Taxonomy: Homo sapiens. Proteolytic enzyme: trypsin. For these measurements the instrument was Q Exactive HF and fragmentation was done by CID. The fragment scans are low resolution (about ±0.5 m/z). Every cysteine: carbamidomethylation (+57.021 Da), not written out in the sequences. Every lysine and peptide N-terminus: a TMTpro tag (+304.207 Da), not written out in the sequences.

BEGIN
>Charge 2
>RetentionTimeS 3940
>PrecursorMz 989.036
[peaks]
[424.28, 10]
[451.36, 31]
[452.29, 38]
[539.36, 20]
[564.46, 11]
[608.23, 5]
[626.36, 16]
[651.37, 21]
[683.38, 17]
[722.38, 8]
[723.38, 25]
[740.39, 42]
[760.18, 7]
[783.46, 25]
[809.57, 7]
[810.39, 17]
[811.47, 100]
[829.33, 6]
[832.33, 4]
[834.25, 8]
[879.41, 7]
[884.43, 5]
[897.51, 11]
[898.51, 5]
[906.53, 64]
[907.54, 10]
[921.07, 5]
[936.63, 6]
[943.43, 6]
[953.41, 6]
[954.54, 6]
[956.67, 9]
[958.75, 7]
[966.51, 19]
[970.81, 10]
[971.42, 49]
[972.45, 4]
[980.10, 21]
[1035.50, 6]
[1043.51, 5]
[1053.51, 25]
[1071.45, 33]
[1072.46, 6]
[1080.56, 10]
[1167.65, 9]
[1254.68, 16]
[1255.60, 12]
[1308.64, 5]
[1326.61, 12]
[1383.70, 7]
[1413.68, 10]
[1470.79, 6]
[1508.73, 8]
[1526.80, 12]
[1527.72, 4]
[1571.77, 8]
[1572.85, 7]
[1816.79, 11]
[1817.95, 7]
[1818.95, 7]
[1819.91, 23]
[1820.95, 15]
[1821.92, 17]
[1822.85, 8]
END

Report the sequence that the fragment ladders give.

The neutral mass of the precursor (m/z 989.036, 2+) is 1976.057 Da.

y series, C-terminal end first, starting from the mass of water plus a proton (19.018):
y1 451.36: +432.34 = K(+304.21)
y2 564.46: +113.10 = L/I
y3 651.37: +86.91 = S
y4 722.38: +71.01 = A
y5 809.57: +87.19 = S
y6 906.53: +96.96 = P
y8 1080.56: +174.03 = maybe S + S
y9 1167.65: +87.09 = S
y10 1254.68: +87.03 = S
y11 1383.70: +129.02 = E
y12 1470.79: +87.09 = S
y13 1571.77: +100.98 = T
The last y ion falls 405.29 short of MH+, which corresponds to T with the terminal +304.21

b ions, from the N-terminus, starting at a proton (1.007):
b ion 723.38: +722.37 = an unresolved gap
b ion 810.39: +87.01 = S
b ion 897.51: +87.12 = S
b ion 1071.45: +173.94 = maybe S + S
b ion 1255.60: +184.15 = maybe A + L/I, or P + S; order not shown
b ion 1326.61: +71.01 = A
b ion 1413.68: +87.07 = S
b ion 1526.80: +113.12 = L/I
Gap from the last b ion to MH+ - H2O: 432.25 = K(+304.21)

The steps fix TTSESS[173.94]PSASLK, where a mass stands for residues that they leave open. L = Leu or Ile.

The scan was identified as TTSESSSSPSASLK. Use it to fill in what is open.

- SS: calculated 174.064, observed 173.94
The peptide's calculated mass is 1976.056 Da.

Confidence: very high, 99%
Peak annotations: 451.36 = y1; 564.46 = y2; 651.37 = y3; 683.38 = y11-H2O(2+); 722.38 = y4; 723.38 = b4; 809.57 = y5; 810.39 = b5; 879.41 = b6-H2O; 897.51 = b6; 898.51 = b6 iso1; 906.53 = y6; 907.54 = y6 iso1; 966.51 = b7-H2O; 980.10 = p-H2O(2+); 1043.51 = a8; 1053.51 = b8-H2O; 1071.45 = b8; 1072.46 = b8 iso1; 1080.56 = y8; 1167.65 = y9; 1254.68 = y10; 1255.60 = b10; 1308.64 = b11-H2O; 1326.61 = b11; 1383.70 = y11; 1413.68 = b12; 1470.79 = y12; 1508.73 = b13-H2O; 1526.80 = b13; 1527.72 = b13 iso1; 1571.77 = y13; 1572.85 = y13 iso1